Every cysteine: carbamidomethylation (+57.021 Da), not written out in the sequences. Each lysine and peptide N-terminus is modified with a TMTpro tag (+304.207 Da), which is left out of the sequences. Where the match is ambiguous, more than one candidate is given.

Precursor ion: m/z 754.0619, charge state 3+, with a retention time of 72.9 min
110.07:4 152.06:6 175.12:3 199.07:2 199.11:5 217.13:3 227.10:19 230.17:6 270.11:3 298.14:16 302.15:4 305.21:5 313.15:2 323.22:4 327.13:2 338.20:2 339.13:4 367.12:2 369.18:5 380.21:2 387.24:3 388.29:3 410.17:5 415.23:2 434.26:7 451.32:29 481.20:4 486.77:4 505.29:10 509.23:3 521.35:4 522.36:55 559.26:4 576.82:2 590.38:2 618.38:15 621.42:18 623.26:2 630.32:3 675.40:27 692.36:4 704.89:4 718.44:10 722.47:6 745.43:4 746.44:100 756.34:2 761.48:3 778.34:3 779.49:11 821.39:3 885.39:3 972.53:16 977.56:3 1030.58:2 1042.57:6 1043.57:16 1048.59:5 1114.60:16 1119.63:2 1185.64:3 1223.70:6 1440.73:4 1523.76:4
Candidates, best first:
#1 EALGAPEAAAS(ph)EGTVAK [very high]
Modifications: phosphorylation on S11 | Elemental formula: C82[13C]14H161N20[15N]4O35P | Mass error: -0.3 ppm | Backbone bonds with an ion: 14 of 16 | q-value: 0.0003 | Source protein: Small subunit processome component 20 homolog (Utp20, Q5XG71) | Location: 1737-1753 | Precursor neutral mass: 2259.164 Da | Residues the ladder does not order: P6-E7, S11-E12
Explained peaks:
  746.44 b5
  522.36 y2
  451.32 y1
  675.40 b4
  227.10 int(PE)
  621.42 y3
  298.14 int(APE)
  1114.60 b9
  1043.57 b8
  972.53 b7
  618.38 b3
  779.49 y5
  718.44 a5
  505.29 b2
  434.26 b1
  722.47 y4
  1048.59 y8-H3PO4
  199.11 int(PE-CO)
  369.18 int(APEA)
  305.21 tag ion
  1440.73 b13-H3PO4
  977.56 y7-H3PO4
  1185.64 b10
  761.48 y5-H2O
  1119.63 y9-H3PO4
  590.38 a3

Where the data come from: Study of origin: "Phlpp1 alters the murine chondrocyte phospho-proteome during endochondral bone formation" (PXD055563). Material from Mus musculus was analysed. Proteins were digested with trypsin. Instrument | Orbitrap Fusion Lumos.